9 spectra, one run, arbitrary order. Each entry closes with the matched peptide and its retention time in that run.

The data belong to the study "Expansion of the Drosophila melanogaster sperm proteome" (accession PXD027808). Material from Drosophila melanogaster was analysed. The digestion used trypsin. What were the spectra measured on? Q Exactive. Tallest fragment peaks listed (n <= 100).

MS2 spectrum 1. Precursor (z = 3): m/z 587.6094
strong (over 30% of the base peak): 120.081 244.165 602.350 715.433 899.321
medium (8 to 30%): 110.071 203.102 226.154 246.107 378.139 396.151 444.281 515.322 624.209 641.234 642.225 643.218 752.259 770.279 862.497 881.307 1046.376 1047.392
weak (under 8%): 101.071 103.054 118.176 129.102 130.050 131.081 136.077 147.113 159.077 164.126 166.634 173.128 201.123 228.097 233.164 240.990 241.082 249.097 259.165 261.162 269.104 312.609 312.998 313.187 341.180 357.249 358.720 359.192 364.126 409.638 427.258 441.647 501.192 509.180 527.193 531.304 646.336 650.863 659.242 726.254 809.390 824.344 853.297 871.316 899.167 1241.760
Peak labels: y1 +K 147.113, y2 +P 244.165, y3 +L 357.249, y4 +S 444.281, y5 +A 515.322, y6 +S 602.350, y7 +I 715.433, y8 +F 862.497, b3 +EEH 396.151, b4 +M 527.193, b5 +D 642.225, b6 +Q 770.279, b7 +E 899.321, b8 +F 1046.376, y1-H2O 129.102, y2-H2O 226.154, y4-NH3 427.258, b2-H2O 241.082, b3-H2O 378.139, b4-H2O 509.180, b5-H2O 624.209, b5-H2O++ 312.609, b6-H2O 752.259, b7-H2O 881.307, b7-NH3++ 441.647, internal-SA-CO 131.081, internal-SA 159.077, internal-IS-CO 173.128, internal-IS 201.123, internal-SAS-H2O 228.097, internal-FI-CO 233.164, internal-SAS 246.107, internal-FI 261.162, internal-HM 269.104, internal-ISAS 359.192, Imm-Q 101.071, Imm-H 110.071, Imm-F 120.081
Best candidate: EEHMDQEFISASLPK, probability 99%
Elution time: 63.6 minutes

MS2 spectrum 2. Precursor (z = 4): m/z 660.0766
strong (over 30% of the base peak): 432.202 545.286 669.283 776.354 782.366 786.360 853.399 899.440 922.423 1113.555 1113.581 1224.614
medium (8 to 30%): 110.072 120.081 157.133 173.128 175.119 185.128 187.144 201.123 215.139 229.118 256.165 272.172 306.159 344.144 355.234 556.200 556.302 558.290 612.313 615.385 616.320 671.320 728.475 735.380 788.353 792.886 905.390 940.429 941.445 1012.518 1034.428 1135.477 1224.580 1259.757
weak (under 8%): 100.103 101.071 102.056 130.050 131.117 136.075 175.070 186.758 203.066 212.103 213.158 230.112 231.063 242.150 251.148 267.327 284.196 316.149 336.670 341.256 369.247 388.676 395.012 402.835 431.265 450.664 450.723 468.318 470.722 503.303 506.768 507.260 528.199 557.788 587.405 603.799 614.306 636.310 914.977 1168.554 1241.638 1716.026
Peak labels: y1 +R 175.119, y2 +M 306.159, y4 +HI 556.302, y5 +D 671.320, y6 +D 786.360, y7 +L 899.440, y8 +L 1012.518, y8++ 506.768, y9 +T 1113.581, y10 +Q 1241.638, y12++ +DI 735.380, y13++ +D 792.886, b2 +DS 203.066, b5 +DTH 556.200, b6 +I 669.283, b7 +L 782.366, b8 +A 853.399, b9 +S 940.429, b9++ 470.722, b11 +LD 1168.554, y10-NH3 1224.614, y10-H2O++ 612.313, b9-H2O 922.423, a2 175.070, internal-LA-CO 157.133, internal-SL-CO 173.128, internal-LA 185.128, internal-TL-CO 187.144, internal-SL 201.123, internal-QT-H2O 212.103, internal-TL 215.139, internal-LD 229.118, internal-QT 230.112, internal-DD 231.063, internal-IQ 242.150, internal-HI 251.148, internal-SLD 316.149, internal-LDD 344.144, Imm-Q 101.071, Imm-H 110.072
Best candidate: DSDTHILASLDDIQTLLDDHIMR, probability 99%
Elution time: 96.8 minutes

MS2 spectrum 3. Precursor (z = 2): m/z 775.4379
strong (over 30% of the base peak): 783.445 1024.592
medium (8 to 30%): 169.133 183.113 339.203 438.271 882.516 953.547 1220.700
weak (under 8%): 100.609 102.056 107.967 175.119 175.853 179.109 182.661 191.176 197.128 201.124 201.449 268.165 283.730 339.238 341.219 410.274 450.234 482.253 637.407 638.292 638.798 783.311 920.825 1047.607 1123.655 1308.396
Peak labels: y1 +R 175.119, y7 783.445, y8 +V 882.516, y9 +A 953.547, y10 +A 1024.592, y11 +V 1123.655, y12 +P 1220.700, b2 +VT 201.124, b2-H2O 183.113, internal-PV-CO 169.133, internal-PV 197.128, internal-PVA 268.165, internal-PVAA 339.203, internal-VAAV 341.219, internal-PVAAV 438.271, Imm-E 102.056
Best candidate: VTEPVAAVPNANVLR, probability 99%
Elution time: 59.3 minutes

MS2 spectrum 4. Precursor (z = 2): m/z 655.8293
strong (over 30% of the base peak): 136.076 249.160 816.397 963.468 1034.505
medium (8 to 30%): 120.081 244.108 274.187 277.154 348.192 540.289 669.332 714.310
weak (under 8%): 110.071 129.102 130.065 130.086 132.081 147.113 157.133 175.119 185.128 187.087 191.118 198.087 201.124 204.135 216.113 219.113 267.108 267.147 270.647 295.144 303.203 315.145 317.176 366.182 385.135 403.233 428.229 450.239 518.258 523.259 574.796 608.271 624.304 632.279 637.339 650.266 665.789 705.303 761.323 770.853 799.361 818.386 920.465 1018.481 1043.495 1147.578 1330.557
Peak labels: y1 +R 175.119, y2 +V 274.187, y3 +E 403.233, y4 +H 540.289, y5 +E 669.332, y6 +F 816.397, y7 +F 963.468, y8 +A 1034.505, b2 +YI 277.154, b3 +A 348.192, y4-NH3 523.259, a2 249.160, internal-IA-CO 157.133, internal-IA 185.128, internal-AF-CO 191.118, internal-AF 219.113, internal-EH 267.108, internal-FF-CO 267.147, internal-FF 295.144, internal-AFF 366.182, Imm-H 110.071, Imm-F 120.081, Imm-Y 136.076
Best candidate: YIAFFEHEVR, probability 99%
Elution time: 67.0 minutes

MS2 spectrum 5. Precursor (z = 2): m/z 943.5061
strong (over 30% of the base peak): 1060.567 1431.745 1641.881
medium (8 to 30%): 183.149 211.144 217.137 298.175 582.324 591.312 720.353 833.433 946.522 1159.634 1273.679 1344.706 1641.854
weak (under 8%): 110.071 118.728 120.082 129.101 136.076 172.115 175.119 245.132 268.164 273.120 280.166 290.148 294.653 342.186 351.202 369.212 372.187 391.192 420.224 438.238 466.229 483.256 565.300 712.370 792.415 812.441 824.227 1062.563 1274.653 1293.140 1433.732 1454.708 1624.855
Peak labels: y1 +R 175.119, y2 +D 290.148, y3 +T 391.192, y5 +SL 591.312, y6 +E 720.353, y7 +I 833.433, y8 +I 946.522, y9 +N 1060.567, y10 +V 1159.634, y11 +N 1273.679, y12 +A 1344.706, y13 +S 1431.745, y15 +PI 1641.881, b2 +MI 245.132, b3 +P 342.186, y2-NH3 273.120, y15-NH3 1624.855, y15-H2O++ 812.441, a2 217.137, internal-IP-CO 183.149, internal-IP 211.144, internal-PIS-H2O 280.166, internal-PIS 298.175, internal-PISA 369.212, internal-SANV 372.187, internal-PISAN 483.256, internal-PISANV 582.324
Best candidate: MIPISANVNIIESLTDR, probability 99%
Elution time: 88.5 minutes

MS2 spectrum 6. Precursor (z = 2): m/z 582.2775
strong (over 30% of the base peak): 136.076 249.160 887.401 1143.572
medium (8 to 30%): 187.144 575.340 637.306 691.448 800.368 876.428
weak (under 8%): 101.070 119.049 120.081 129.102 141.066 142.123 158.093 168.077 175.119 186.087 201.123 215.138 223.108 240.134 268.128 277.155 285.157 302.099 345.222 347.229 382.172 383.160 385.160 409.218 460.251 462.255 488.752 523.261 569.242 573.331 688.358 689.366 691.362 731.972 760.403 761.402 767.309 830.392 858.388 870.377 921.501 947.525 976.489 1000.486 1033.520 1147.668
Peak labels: y1 +R 175.119, y3 +SF 409.218, y4 +N 523.261, y5 +N 637.306, y6 +Y 800.368, y7 +S 887.401, y8 +I 1000.486, b2 +YI 277.155, y1-NH3 158.093, y7-NH3 870.377, a2 249.160, internal-IS 201.123, Imm-F 120.081, Imm-Y 136.076
Best candidate: YISYNNSFR, probability 99%
Elution time: 49.7 minutes

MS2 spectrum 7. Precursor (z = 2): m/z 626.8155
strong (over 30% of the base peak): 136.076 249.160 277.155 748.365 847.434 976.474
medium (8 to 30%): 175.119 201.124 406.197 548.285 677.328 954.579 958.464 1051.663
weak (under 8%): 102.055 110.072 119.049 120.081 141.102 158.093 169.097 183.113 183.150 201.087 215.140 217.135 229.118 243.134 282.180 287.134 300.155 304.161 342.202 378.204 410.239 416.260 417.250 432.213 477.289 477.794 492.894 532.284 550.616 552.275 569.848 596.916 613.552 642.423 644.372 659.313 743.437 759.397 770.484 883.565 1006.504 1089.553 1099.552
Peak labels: y1 +R 175.119, y2 +E 304.161, y4 +ML 548.285, y5 +E 677.328, y6 +A 748.365, y7 +V 847.434, y8 +E 976.474, y9 +L 1089.553, b2 +YL 277.155, b3 +E 406.197, y1-NH3 158.093, y2-NH3 287.134, y5-H2O 659.313, y8-H2O 958.464, a2 249.160, a3 378.204, internal-AE 201.087, internal-EV-CO 201.124, internal-LE-CO 215.140, internal-EV 229.118, internal-LE 243.134, internal-EVA 300.155, internal-LEV 342.202, Imm-E 102.055, Imm-Y 136.076
Best candidate: YLEVAEMLER, probability 99%
Elution time: 74.4 minutes

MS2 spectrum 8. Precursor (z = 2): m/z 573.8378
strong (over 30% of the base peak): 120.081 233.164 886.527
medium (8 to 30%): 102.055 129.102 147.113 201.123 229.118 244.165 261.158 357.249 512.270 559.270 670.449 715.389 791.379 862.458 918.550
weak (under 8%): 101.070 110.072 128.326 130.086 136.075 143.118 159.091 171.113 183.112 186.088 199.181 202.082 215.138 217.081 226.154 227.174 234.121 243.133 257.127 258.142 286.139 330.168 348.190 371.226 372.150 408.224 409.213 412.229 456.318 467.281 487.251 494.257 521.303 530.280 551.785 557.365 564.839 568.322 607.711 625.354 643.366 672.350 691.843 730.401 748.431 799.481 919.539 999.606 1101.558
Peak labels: y1 +K 147.113, y2 +P 244.165, y3 +L 357.249, y4 +V 456.318, y5 +T 557.365, y6 +I 670.449, y7 +E 799.481, y8 +S 886.527, y9 +L 999.606, b2 +FL 261.158, b3 +S 348.190, y1-H2O 129.102, y1-NH3 130.086, y2-H2O 226.154, a2 233.164, precursor-H2O++ 564.839, internal-LS-H2O 183.112, internal-LS 201.123, internal-IT 215.138, internal-SE 217.081, internal-EI 243.133, internal-LSE 330.168, Imm-E 102.055, Imm-F 120.081
Best candidate: FLSEITVLPK, probability 90%
Elution time: 71.2 minutes

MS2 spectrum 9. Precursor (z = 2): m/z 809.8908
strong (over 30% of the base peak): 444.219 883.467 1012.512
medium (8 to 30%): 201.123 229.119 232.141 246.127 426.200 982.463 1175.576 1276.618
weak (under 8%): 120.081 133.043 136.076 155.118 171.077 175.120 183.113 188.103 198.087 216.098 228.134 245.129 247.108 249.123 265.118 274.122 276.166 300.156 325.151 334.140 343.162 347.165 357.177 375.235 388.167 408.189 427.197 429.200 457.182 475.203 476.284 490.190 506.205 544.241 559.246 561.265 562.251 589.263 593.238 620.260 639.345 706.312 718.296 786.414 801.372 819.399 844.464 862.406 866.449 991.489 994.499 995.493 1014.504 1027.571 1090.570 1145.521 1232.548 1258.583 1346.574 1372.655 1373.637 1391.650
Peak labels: y1 +R 175.120, y2 +T 276.166, y3 +V 375.235, y4 +T 476.284, y5 +Y 639.345, y6 +F 786.414, y7 +P 883.467, y8 +E 1012.512, y9 +Y 1175.576, y10 +T 1276.618, b2 +DL 229.119, b3 +N 343.162, y7-NH3 866.449, y8-H2O 994.499, y8-NH3 995.493, y11-H2O 1372.655, y11-NH3 1373.637, b3-H2O 325.151, b4-H2O 426.200, b5-H2O 589.263, b6-H2O 718.296, a2 201.123, precursor-NH3++ 801.372, internal-NT-CO 188.103, internal-NT-H2O 198.087, internal-NT 216.098, internal-LN 228.134, internal-PF 245.129, internal-TY-H2O 247.108, internal-TY 265.118, internal-PFY 408.189, Imm-F 120.081, Imm-Y 136.076
Best candidate: DLNTYEPFYTVTR, probability 99%
Elution time: 74.5 minutes